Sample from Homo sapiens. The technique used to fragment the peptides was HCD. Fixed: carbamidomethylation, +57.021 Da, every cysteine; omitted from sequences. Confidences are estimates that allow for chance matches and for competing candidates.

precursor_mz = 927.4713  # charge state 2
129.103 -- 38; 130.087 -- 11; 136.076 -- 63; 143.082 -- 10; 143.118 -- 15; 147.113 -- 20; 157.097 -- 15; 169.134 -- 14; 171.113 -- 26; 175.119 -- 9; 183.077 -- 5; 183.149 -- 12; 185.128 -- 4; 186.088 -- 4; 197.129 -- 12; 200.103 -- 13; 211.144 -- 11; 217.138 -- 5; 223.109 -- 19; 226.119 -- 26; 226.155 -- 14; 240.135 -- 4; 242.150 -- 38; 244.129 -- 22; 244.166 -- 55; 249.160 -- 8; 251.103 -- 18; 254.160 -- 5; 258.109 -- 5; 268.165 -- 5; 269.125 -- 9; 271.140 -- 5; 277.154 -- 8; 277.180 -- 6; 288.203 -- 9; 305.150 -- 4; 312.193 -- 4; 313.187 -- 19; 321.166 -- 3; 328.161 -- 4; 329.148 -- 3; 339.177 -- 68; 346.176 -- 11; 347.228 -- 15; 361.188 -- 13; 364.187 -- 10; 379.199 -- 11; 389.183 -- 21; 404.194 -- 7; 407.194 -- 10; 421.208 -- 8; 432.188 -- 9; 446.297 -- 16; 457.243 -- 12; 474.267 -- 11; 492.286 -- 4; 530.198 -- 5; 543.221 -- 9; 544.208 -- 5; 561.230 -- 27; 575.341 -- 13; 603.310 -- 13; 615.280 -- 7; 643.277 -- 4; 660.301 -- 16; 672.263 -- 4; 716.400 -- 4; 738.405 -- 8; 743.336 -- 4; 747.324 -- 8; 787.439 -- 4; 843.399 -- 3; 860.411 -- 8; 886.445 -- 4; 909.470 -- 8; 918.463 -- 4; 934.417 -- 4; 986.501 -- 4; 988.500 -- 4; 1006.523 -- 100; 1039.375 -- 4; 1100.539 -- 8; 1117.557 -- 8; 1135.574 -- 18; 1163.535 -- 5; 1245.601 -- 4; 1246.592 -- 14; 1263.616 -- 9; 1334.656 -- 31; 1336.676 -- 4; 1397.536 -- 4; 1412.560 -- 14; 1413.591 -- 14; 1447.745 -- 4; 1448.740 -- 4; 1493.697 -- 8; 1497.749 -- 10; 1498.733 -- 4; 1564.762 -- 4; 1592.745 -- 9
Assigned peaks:
  147.113 y1
  347.228 y3
  446.297 y4
  575.341 y5
  738.405 y6
  909.470 y8
  1006.523 y9
  1135.574 y10
  1263.616 y11
  1334.656 y12
  1447.745 y13
  157.097 b2
  244.129 b3
  407.194 b4
  130.087 y1-17
  1117.557 y10-18
  1246.592 y11-17
  226.119 b3-18
  389.183 b4-18
  129.103 a2
  379.199 a4
  918.463 precursor-18^2
  269.125 internal PGN
  313.187 internal IAQ
  329.148 internal AQE
  346.176 internal SYI-18
  364.187 internal SYI
  432.188 internal PGNY
  561.230 internal PGNYE
  660.301 internal PGNYEV
  136.076 imm. Y
  1448.740 y13 iso1
Candidates, best first: {"GVSYIAQEPGNYEVSIK": 0.99}
Modified residues: none
Formula: C83H128N20O28
Calculated mass: 1852.9207 Da
Bonds covered: 13 of 16
Protein: Filamin-B (FLNB, O75369)
Stretches of unproven order: G1-V2, G10-N11, S15-I16